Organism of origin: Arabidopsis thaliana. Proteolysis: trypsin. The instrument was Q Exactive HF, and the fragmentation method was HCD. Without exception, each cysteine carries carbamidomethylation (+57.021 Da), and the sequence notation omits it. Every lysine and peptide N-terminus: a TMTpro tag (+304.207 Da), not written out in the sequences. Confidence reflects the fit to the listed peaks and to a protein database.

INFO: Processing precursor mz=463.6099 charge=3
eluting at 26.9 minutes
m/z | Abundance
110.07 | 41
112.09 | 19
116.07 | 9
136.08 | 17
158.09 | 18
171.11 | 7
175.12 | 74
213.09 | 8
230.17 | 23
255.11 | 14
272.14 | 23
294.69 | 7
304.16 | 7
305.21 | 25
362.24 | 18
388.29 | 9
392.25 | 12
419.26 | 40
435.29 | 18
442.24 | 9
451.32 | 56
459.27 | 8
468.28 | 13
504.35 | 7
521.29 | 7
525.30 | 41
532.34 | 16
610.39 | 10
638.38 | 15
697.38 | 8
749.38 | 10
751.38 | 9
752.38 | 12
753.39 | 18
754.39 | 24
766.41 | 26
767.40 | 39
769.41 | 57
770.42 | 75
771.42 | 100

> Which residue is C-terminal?
Lysine [K].

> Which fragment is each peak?
451.32 -> y1 +K | 294.69 -> y2^2+ +H | 419.26 -> b1 +N | 532.34 -> b2 +L | 504.35 -> a2 | 110.07 -> H immonium | 305.21 -> whole tag

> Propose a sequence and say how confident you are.
NLPDGHK - very likely, 95%

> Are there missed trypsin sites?
Zero.